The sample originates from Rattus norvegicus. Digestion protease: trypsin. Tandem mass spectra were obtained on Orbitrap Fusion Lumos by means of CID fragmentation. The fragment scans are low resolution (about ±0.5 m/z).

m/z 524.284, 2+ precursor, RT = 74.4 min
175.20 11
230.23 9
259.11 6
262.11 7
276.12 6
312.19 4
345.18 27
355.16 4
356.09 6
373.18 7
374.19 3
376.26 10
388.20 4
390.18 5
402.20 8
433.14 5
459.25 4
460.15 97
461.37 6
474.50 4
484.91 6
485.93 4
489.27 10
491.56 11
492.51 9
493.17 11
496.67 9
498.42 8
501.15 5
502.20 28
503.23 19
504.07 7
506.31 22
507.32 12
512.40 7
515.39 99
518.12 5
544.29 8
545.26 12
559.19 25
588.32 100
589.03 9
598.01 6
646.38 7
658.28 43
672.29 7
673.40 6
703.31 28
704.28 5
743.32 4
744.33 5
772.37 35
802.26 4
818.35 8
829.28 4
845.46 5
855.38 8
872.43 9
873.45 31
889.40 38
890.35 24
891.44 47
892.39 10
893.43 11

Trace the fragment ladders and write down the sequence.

At charge 2+, a precursor m/z of 524.284 gives a neutral mass of 1046.553 Da.

y series read C-terminus first; origin at water plus a proton (19.018):
y1 175.20: +156.18 = R
y2 276.12: +100.92 = T
y3 390.18: +114.06 = N
y4 489.27: +99.09 = V
y5 588.32: +99.05 = V
y6 703.31: +114.99 = D
From the last y ion to the whole peptide (MH+): 344.25 = D with the terminal +229.16

b ions: N-terminus first, starting mass one proton (1.007):
b1 345.18: +344.17 = D with the terminal +229.16
b2 460.15: +114.97 = D
b3 559.19: +99.04 = V
b4 658.28: +99.09 = V
b5 772.37: +114.09 = N
b6 873.45: +101.08 = T
Subtracting water and the last b ion from MH+: 156.10 = R

With a calculated mass of 1046.556 Da, [+229.1629]-DDVVNTR is the matched peptide.

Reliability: near certain, 99%
Identified fragments: 175.20 = y1+, 259.11 = y2-NH3+, 276.12 = y2+, 345.18 = b1+, 373.18 = y3-NH3+, 390.18 = y3+, 460.15 = b2+, 489.27 = y4+, 515.39 = parent-H2O++, 559.19 = b3+, 588.32 = y5+, 658.28 = b4+, 703.31 = y6+, 704.28 = y6+ isotope, 744.33 = a5+, 772.37 = b5+, 845.46 = a6+, 855.38 = b6-H2O+, 873.45 = b6+